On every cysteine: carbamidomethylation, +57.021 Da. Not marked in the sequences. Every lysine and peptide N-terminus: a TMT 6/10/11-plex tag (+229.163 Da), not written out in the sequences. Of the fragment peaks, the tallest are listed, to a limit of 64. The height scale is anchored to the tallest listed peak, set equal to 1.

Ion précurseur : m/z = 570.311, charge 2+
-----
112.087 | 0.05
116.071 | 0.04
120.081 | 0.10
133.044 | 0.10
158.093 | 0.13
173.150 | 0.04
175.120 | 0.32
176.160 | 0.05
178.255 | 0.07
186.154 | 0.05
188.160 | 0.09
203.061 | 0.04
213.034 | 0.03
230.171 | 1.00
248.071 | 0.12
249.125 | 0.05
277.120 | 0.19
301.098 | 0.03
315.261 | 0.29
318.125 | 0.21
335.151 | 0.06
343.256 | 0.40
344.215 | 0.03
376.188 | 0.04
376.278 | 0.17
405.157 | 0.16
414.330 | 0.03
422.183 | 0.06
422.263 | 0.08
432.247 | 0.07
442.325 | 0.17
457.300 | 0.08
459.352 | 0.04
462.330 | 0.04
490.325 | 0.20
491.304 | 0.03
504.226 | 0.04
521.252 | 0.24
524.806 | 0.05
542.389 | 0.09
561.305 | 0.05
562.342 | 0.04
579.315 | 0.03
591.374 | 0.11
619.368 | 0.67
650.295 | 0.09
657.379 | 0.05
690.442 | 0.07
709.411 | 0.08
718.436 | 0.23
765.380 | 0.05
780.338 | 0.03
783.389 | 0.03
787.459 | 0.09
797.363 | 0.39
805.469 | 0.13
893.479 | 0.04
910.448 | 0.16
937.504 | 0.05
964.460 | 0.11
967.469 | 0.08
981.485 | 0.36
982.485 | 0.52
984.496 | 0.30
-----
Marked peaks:
y1 +R	175.120
y2 +C	335.151
y3 +S	422.183
y4 +V	521.252
y5 +E	650.295
y6 +F	797.363
b1 +I	343.256
b2 +F	490.325
b3 +E	619.368
b4 +V	718.436
b5 +S	805.469
y1-NH3	158.093
y2-NH3	318.125
y3-NH3	405.157
y4-NH3	504.226
y6-NH3	780.338
b5-H2O	787.459
a1	315.261
a2	462.330
a3	591.374
a4	690.442
prec-H2O²⁺	561.305
int SC	248.071
int FE-CO	249.125
int FE	277.120
int FEV	376.188
imm. R-NH3	112.087
imm. F	120.081
imm. C(cam)	133.044
whole tag	230.171
Likeliest peptide: IFEVSCR - firm, 99%
PTMs: only the fixed ones; Elemental formula: C47[13C]4H83N12[15N]O14S; Intensity explained: 64%; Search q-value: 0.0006; Measured neutral mass: 1138.607 Da

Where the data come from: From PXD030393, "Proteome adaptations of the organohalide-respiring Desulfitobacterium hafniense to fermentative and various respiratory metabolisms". Sampled organism(s): Desulfitobacterium hafniense DCB-2. Experimental condition: strain: DCB-2; material: cells; extract: OFF-Gel peptide fraction; fraction: 06. Proteins were proteolysed with trypsin. Mass spectrometer: Orbitrap Fusion Lumos. Fragmentation method: HCD.